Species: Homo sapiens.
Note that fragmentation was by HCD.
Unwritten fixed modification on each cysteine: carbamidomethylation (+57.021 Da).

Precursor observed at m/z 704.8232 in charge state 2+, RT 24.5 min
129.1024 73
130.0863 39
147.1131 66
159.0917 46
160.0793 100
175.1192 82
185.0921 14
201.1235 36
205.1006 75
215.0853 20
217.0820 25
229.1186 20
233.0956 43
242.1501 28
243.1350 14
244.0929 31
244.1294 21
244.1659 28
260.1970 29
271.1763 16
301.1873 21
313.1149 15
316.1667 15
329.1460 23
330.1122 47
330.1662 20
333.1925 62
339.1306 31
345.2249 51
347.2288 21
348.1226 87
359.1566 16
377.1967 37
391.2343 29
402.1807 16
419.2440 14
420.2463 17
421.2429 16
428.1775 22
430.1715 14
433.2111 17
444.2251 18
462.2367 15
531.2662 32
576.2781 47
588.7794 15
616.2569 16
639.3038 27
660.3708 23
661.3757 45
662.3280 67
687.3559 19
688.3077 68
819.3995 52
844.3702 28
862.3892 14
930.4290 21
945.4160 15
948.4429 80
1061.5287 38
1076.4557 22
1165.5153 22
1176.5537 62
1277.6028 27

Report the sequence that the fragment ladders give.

Precursor record: m/z 704.8232 | charge 2+ | neutral mass 1407.632 Da.

y-ion ladder, read starting at the C-terminus, from H2O plus a proton (19.018):
y1 147.1131: +128.0953 = K
y2 333.1925: +186.0794 = W
y3 462.2367: +129.0442 = E
y4 576.2781: +114.0414 = N
y6 819.3995: +243.1214 = perhaps D + K, or R + S (order unknown)
y7 948.4429: +129.0434 = E
y8 1061.5287: +113.0858 = L/I
y9 1176.5537: +115.0250 = D
y10 1277.6028: +101.0491 = T
Final y -> MH+: 131.04 = M

b fragments, read from the N-terminus, starting with one proton (1.007):
b2 233.0956: +232.0883 = perhaps M + T (order unknown)
b3 348.1226: +115.0270 = D
b(n) 1076.4557: +728.3331 = a gap that this step does not resolve
Whole peptide (MH+, less water) minus the last b ion: 314.17 = perhaps K + W (order unknown)

What the steps support is MTDLE[243.1214]NEWK; they leave the rest open. L stands for leucine or isoleucine, which have the same mass.

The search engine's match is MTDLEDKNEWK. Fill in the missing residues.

243.1214: DK, 243.122 by calculation
Whole peptide: calculated 1407.634 Da, measured 1407.632.

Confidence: 0.99
Fragment ions: 129.1024 -> y1-H2O+, 130.0863 -> y1-NH3+, 147.1131 -> y1+, 159.0917 -> Imm-W, 201.1235 -> internal DL-CO, 205.1006 -> a2+, 215.0853 -> b2-H2O+, 217.0820 -> internal TD, 229.1186 -> internal DL, 233.0956 -> b2+, 243.1350 -> internal LE, 244.0929 -> internal NE, 244.1294 -> internal DK, 316.1667 -> y2-NH3+, 330.1122 -> b3-H2O+, 330.1662 -> internal TDL, 333.1925 -> y2+, 348.1226 -> b3+, 430.1715 -> internal NEW, 444.2251 -> y3-H2O+, 462.2367 -> y3+, 531.2662 -> y8++, 576.2781 -> y4+, 588.7794 -> y9++, 639.3038 -> y10++, 819.3995 -> y6+, 930.4290 -> y7-H2O+, 948.4429 -> y7+, 1061.5287 -> y8+, 1076.4557 -> b9+, 1176.5537 -> y9+, 1277.6028 -> y10+